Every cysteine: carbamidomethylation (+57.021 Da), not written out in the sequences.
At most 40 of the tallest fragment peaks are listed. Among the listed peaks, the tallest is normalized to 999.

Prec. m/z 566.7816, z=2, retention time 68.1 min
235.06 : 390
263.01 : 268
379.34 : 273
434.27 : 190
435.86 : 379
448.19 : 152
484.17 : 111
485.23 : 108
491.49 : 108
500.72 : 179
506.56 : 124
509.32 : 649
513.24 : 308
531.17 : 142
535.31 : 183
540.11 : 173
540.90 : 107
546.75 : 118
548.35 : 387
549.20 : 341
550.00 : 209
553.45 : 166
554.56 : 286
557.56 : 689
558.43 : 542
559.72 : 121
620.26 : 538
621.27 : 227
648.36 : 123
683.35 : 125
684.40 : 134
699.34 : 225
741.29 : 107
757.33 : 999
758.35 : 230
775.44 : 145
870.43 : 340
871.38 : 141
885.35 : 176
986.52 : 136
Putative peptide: DFLHWWTK
Conf.: 99%
Error: -1.3 ppm | Share of listed intensity explained: 59% | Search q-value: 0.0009 | Residues whose order the peaks leave open: none
Matched peaks:
235.06 : 390 a_2
263.01 : 268 b_2
379.34 : 273 y_5++
434.27 : 190 y_3
435.86 : 379 y_6++
448.19 : 152 ?
484.17 : 111 ?
485.23 : 108 ?
491.49 : 108 ?
500.72 : 179 ?
506.56 : 124 ?
509.32 : 649 y_7++
513.24 : 308 b_4
531.17 : 142 ?
535.31 : 183 ?
540.11 : 173 ?
540.90 : 107 ?
546.75 : 118 ?
548.35 : 387 ?
549.20 : 341 ?
550.00 : 209 ?
553.45 : 166 ?
554.56 : 286 ?
557.56 : 689 prec-H2O++
558.43 : 542 ?
559.72 : 121 ?
620.26 : 538 y_4
621.27 : 227 y_4 iso1
648.36 : 123 ?
683.35 : 125 ?
684.40 : 134 ?
699.34 : 225 b_5
741.29 : 107 ?
757.33 : 999 y_5
758.35 : 230 y_5 iso1
775.44 : 145 ?
870.43 : 340 y_6
871.38 : 141 y_6 iso1
885.35 : 176 b_6
986.52 : 136 b_7

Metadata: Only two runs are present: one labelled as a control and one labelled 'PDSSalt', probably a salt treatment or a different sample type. Digestion was done with trypsin. Spectra were acquired by CID fragmentation. Low-resolution MS/MS; allow 0.5 m/z on fragment masses.